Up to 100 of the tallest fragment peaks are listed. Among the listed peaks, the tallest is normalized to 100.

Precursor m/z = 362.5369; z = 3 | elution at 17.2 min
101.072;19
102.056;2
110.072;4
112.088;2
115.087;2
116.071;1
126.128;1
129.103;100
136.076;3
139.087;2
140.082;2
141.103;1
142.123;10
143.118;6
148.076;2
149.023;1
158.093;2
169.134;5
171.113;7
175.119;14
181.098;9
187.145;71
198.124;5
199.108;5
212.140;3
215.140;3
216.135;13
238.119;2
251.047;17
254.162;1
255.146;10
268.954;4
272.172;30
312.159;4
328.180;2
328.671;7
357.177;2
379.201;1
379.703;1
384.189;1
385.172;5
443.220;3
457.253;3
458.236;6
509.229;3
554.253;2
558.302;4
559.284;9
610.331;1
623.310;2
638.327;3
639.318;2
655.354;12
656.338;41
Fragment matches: 175.119 [y1 +R], 272.172 [y2 +P], 458.236 [y4 +GQ(deam)], 559.284 [y5 +T], 656.338 [y6 +P], 328.671 [y6 2+], 215.140 [b2 +TI], 158.093 [y1-NH3], 254.162 [y2-H2O], 255.146 [y2-NH3], 384.189 [y3-NH3], 638.327 [y6-H2O], 187.145 [a2], 171.113 [internal-PT-CO], 181.098 [internal-PT-H2O], 198.124 [internal-SK-H2O], 199.108 [internal-PT], 216.135 [internal-SK], 385.172 [internal-PTGQ(deam)], 112.088 [immonium R-NH3]
Best match: TISKPTGQ(deam)PR
Match confidence: 0.98
Modifications: deamidation on Q8 | Molecular formula: C46H80N14O16 | Calculated mass: 1084.5877 Da | Precursor mass error: +1.1 ppm | Intensity explained: 52% | Bond coverage: 6 of 9 | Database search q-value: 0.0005 | Observed mass: 1084.589 Da

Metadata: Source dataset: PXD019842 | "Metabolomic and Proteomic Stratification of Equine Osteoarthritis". This sample is of Equus caballus origin. The peptides result from digestion with trypsin. MS/MS acquired on Q Exactive.